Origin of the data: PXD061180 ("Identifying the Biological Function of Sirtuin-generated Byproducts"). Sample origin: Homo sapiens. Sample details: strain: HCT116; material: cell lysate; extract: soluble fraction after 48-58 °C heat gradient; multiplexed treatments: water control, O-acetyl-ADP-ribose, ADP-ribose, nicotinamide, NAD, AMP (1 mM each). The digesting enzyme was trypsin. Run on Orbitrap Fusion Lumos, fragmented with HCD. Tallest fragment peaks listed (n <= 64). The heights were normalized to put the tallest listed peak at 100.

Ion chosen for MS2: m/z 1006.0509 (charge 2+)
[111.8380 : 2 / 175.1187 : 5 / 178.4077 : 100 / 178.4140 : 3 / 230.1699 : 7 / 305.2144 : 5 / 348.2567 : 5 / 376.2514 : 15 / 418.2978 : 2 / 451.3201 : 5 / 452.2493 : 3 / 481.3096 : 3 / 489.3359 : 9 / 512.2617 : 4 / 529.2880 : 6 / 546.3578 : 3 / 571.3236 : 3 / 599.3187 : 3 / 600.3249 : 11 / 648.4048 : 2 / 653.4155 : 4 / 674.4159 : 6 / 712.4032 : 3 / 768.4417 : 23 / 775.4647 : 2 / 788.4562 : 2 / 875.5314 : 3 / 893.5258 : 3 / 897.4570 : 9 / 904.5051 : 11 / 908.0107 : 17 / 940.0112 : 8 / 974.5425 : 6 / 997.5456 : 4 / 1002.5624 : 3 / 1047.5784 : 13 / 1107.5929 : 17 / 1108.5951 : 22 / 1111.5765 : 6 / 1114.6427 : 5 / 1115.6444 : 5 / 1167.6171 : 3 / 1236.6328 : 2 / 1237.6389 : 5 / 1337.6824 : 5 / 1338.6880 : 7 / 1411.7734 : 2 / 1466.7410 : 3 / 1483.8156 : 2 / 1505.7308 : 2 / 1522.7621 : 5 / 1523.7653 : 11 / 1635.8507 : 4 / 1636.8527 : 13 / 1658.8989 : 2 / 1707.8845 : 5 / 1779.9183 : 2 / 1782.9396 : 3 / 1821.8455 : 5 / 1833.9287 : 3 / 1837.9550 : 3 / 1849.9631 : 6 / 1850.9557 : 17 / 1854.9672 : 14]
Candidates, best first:
#1 (tmtpro)-ALGQTEPLPAEAPWAR (high)
PTMs: a TMTpro tag on the N-terminus
Theoretical neutral mass: 2010.0859 Da
Precursor mass error: +0.7 ppm
Backbone bonds with an ion: 10 of 15
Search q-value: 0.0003
Source protein: Rho guanine nucleotide exchange factor 2 (ARHGEF2, Q92974)
Residues: 862-877
Organism: Homo sapiens
Peptide ends: one end was not made by the enzyme
Order taken from the database: P7-L8, P9-E11, P13-A15
Annotated peaks: 175.1187 (y1) | 529.2880 (y4) | 600.3249 (y5) | 897.4570 (y8) | 1107.5929 (y10) | 1236.6328 (y11) | 1337.6824 (y12) | 1522.7621 (y14) | 1635.8507 (y15) | 376.2514 (b1) | 489.3359 (b2) | 546.3578 (b3) | 674.4159 (b4) | 775.4647 (b5) | 904.5051 (b6) | 1114.6427 (b8) | 1411.7734 (b11) | 512.2617 (y4-NH3) | 1505.7308 (y14-NH3) | 348.2567 (a1) | 997.5456 (p-NH3^2) | 305.2144 (intact tag) | 1108.5951 (y10 13C) | 1115.6444 (b8 13C) | 1338.6880 (y12 13C)